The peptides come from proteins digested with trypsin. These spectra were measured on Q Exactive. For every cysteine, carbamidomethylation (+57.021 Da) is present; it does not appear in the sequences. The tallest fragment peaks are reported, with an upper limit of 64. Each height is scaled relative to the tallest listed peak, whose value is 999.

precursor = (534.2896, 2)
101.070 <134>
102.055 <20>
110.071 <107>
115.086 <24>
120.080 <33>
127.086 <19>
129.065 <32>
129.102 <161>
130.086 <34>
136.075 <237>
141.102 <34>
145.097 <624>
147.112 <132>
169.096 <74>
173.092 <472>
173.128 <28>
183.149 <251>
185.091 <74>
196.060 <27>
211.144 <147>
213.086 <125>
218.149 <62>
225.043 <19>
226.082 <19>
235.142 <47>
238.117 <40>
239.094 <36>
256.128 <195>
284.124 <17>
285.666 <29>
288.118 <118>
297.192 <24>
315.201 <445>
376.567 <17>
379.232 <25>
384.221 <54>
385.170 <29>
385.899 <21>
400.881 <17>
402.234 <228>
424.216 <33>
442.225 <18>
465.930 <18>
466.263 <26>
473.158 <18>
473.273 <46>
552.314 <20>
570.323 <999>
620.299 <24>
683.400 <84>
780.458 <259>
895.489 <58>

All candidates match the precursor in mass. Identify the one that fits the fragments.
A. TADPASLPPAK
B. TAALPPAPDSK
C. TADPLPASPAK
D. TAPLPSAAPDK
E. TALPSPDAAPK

Choice C, TADPLPASPAK.

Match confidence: firm, 99%
Matched peaks:
* 147.112 = y1
* 218.149 = y2
* 315.201 = y3
* 402.234 = y4
* 473.273 = y5
* 570.323 = y6
* 285.666 = y6(2+)
* 683.400 = y7
* 780.458 = y8
* 895.489 = y9
* 173.092 = b2
* 288.118 = b3
* 385.170 = b4
* 129.102 = y1-H2O
* 130.086 = y1-NH3
* 297.192 = y3-H2O
* 384.221 = y4-H2O
* 552.314 = y6-H2O
* 145.097 = a2
* 141.102 = internal-PA-CO
* 169.096 = internal-PA
* 183.149 = internal-PL-CO
* 185.091 = internal-SP
* 211.144 = internal-PL
* 213.086 = internal-DP
* 238.117 = internal-PAS-H2O
* 256.128 = internal-PAS
* 284.124 = internal-ADP
* 379.232 = internal-PLPA
* 424.216 = internal-PASPA
* 466.263 = internal-PLPAS